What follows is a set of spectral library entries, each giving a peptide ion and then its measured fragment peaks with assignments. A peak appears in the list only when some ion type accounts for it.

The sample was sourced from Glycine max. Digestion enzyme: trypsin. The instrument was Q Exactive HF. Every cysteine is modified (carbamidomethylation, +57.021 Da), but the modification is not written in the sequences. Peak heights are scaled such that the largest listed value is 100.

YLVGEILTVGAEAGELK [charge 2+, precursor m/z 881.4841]
129.065	6.61 = internal-GA
129.102	25.46 = y1-H2O
130.086	7.74 = y1-NH3
136.076	93.31 = imm Y
147.112	22.56 = y1
157.096	13.39 = internal-VG
185.164	18.01 = internal-LV-CO
187.071	19.32 = internal-GE
197.128	7.83 = internal-LT-H2O
201.123	7.11 = internal-TV
213.159	14.53 = internal-LV
215.139	20.79 = internal-LT
225.124	5.39 = internal-EI-H2O
240.133	4.95 = internal-TVG-H2O
243.134	14.54 = internal-EI
249.160	100.00 = a2
258.108	4.94 = internal-GAE
258.144	8.17 = internal-TVG
260.197	20.92 = y2
270.183	4.76 = internal-LVG
277.155	99.66 = b2
286.140	35.84 = internal-VGE
300.155	24.93 = internal-GEI
371.231	17.08 = y3-H2O
399.224	18.97 = internal-LVGE
413.239	5.10 = internal-GEIL
446.262	21.64 = y4
517.300	30.25 = y5
534.295	14.16 = a5
562.287	16.78 = b5
646.344	19.12 = y6
717.379	6.31 = y7
774.402	66.02 = y8
873.466	30.64 = y9
974.521	48.36 = y10
1087.600	40.06 = y11
1200.675	20.78 = y12
1386.759	24.90 = y14
1485.810	6.15 = y15
Conf.: 0.99